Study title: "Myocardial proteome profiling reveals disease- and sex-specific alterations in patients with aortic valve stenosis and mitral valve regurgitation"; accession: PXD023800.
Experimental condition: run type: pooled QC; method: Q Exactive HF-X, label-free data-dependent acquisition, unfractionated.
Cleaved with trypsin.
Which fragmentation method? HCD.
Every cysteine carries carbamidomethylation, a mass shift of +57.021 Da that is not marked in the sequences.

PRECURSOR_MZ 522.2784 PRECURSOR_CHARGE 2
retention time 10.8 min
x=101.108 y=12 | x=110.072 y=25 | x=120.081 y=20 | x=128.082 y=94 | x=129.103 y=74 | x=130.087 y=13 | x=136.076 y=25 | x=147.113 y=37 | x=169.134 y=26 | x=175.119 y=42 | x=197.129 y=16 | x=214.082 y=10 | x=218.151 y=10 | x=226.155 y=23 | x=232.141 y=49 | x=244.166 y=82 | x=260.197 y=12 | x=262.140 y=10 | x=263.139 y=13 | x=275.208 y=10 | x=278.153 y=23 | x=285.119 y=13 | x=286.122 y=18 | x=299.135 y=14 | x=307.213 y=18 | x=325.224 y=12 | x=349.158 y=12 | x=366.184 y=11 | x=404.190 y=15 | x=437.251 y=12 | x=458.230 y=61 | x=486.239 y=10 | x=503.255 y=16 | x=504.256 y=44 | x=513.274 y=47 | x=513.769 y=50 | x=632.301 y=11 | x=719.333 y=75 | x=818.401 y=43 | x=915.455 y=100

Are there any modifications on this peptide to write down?
No, none to report.

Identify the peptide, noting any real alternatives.
KPVSEVGDGR
Certainty: very strong, 99%

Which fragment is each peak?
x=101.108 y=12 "a1" | x=110.072 y=25 "?" | x=120.081 y=20 "?" | x=128.082 y=94 "?" | x=129.103 y=74 "?" | x=130.087 y=13 "?" | x=136.076 y=25 "?" | x=147.113 y=37 "?" | x=169.134 y=26 "internal PV-CO" | x=175.119 y=42 "y1" | x=197.129 y=16 "internal PV" | x=214.082 y=10 "?" | x=218.151 y=10 "?" | x=226.155 y=23 "b2" | x=232.141 y=49 "y2" | x=244.166 y=82 "?" | x=260.197 y=12 "?" | x=262.140 y=10 "?" | x=263.139 y=13 "?" | x=275.208 y=10 "?" | x=278.153 y=23 "?" | x=285.119 y=13 "?" | x=286.122 y=18 "?" | x=299.135 y=14 "?" | x=307.213 y=18 "b3-H2O" | x=325.224 y=12 "b3" | x=349.158 y=12 "?" | x=366.184 y=11 "?" | x=404.190 y=15 "y4" | x=437.251 y=12 "?" | x=458.230 y=61 "y9²⁺" | x=486.239 y=10 "?" | x=503.255 y=16 "y5" | x=504.256 y=44 "?" | x=513.274 y=47 "prec-H2O²⁺" | x=513.769 y=50 "prec-NH3²⁺" | x=632.301 y=11 "y6" | x=719.333 y=75 "y7" | x=818.401 y=43 "y8" | x=915.455 y=100 "y9"

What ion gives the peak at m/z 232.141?
m/z 232.141, ion y2, the last 2 residues (GR), charge 1+.

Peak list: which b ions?
b2 and b3.

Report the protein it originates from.
Titin (TTN, Q8WZ42), residues 29905 to 29914.